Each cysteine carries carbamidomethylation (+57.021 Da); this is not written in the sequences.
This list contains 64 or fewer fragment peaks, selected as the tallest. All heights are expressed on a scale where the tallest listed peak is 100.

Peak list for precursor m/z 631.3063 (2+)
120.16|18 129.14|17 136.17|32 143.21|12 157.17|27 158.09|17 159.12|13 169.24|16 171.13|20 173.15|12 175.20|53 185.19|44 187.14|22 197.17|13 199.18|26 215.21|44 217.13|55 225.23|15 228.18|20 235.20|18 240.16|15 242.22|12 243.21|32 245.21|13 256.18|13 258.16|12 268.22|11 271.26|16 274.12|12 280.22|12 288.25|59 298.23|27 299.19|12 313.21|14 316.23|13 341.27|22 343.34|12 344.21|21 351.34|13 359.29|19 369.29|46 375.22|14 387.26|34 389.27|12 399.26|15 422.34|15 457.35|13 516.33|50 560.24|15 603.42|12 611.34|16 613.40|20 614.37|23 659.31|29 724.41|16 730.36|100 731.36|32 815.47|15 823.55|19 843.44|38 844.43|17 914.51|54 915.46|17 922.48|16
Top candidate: SHGYDVAIALES
Est. probability: 99%
Mods: none
Molecular formula: C55H84N14O20
Calculated monoisotopic mass: 1260.5986 Da
Precursor error: -0.5 ppm
Bond coverage: 7 of 11
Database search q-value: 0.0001
Protein: GDP-mannose 4,6-dehydratase (gmd, P0AC90)
Neutral mass: 1260.598 Da
Residues the ladder does not order: S1-H2, G3-D5, E11-S12
Ion assignments:
120.16|18(?) 129.14|17(?) 136.17|32(imm. Y) 143.21|12(?) 157.17|27(?) 158.09|17(?) 159.12|13(?) 169.24|16(?) 171.13|20(?) 173.15|12(?) 175.20|53(?) 185.19|44(?) 187.14|22(?) 197.17|13(a2) 199.18|26(?) 215.21|44(?) 217.13|55(?) 225.23|15(b2) 228.18|20(?) 235.20|18(y2) 240.16|15(?) 242.22|12(?) 243.21|32(?) 245.21|13(?) 256.18|13(?) 258.16|12(?) 268.22|11(?) 271.26|16(?) 274.12|12(?) 280.22|12(?) 288.25|59(?) 298.23|27(?) 299.19|12(?) 313.21|14(?) 316.23|13(?) 341.27|22(?) 343.34|12(?) 344.21|21(?) 351.34|13(?) 359.29|19(?) 369.29|46(?) 375.22|14(?) 387.26|34(?) 389.27|12(?) 399.26|15(?) 422.34|15(?) 457.35|13(?) 516.33|50(?) 560.24|15(b5) 603.42|12(y6) 611.34|16(?) 613.40|20(?) 614.37|23(?) 659.31|29(b6) 724.41|16(?) 730.36|100(b7) 731.36|32(b7+i) 815.47|15(?) 823.55|19(?) 843.44|38(b8) 844.43|17(b8+i) 914.51|54(b9) 915.46|17(b9+i) 922.48|16(?)

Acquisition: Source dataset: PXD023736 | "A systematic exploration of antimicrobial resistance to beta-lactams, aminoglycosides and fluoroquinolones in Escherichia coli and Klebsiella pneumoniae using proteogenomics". The specimen is from Escherichia coli. Overnight Mueller-Hinton II broth cultures pelleted; lysis in deoxycholate buffer with heat and sonication, reduction, alkylation, acetone precipitation, trypsin digestion; nano-LC C18 90-min gradient, Orbitrap Fusion Lumos DDA, HCD with ion trap MS/MS. The sample was digested using trypsin. MS instrument: Orbitrap Fusion Lumos | fragmentation: HCD. Fragment tolerance: 0.5 m/z.